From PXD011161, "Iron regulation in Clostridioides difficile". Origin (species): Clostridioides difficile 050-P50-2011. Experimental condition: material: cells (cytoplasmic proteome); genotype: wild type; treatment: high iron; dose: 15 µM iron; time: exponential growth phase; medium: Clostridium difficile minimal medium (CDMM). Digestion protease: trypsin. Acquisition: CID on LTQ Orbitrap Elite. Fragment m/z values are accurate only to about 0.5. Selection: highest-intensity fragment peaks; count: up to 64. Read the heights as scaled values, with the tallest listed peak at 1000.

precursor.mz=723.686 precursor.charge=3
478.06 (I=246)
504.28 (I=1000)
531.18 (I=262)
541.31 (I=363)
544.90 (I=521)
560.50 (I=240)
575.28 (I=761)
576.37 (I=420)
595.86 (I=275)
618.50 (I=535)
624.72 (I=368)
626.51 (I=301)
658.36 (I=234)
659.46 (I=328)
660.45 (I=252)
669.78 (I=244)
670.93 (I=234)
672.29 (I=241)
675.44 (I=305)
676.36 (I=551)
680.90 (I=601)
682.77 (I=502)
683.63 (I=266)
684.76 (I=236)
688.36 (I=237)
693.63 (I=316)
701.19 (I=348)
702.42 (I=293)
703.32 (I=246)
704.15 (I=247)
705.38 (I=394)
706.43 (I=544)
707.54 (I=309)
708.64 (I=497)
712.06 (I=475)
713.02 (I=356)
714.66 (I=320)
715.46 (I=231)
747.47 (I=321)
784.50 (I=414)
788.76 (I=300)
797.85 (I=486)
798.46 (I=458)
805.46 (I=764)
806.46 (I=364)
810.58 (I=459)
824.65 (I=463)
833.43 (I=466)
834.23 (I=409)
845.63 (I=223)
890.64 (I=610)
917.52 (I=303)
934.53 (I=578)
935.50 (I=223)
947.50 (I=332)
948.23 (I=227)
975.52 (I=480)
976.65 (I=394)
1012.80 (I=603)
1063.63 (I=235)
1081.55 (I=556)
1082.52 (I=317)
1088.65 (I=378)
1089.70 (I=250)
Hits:
* KEGYNQIAAIFEETANNEK (near certain, 99%)
Formula: C94H145N25O34
Calculated monoisotopic mass: 2168.0386 Da
Matched intensity: 41%
Bond coverage: 9 of 18
Taxon: Clostridioides difficile
Observed mass: 2168.036 Da
Order taken from the database: K1-A9, E18-K19
Ions assigned: {"y4": 504.28, "y7": 805.46, "y5": 575.28, "b16(2+)": 890.64, "y8": 934.53, "y9": 1081.55, "y6": 676.36, "b11(2+)": 618.50, "b10(2+)": 544.90, "b14(2+)": 797.85, "b9": 975.52, "b7 or b15(2+)": 833.43, "b10": 1088.65, "y7 13C": 806.46, "y9(2+)": 541.31, "b17(2+)": 947.50, "b13(2+)": 747.47, "y9 13C": 1082.52, "b10 13C": 1089.70, "y6-H2O": 658.36, "y8 13C": 935.50}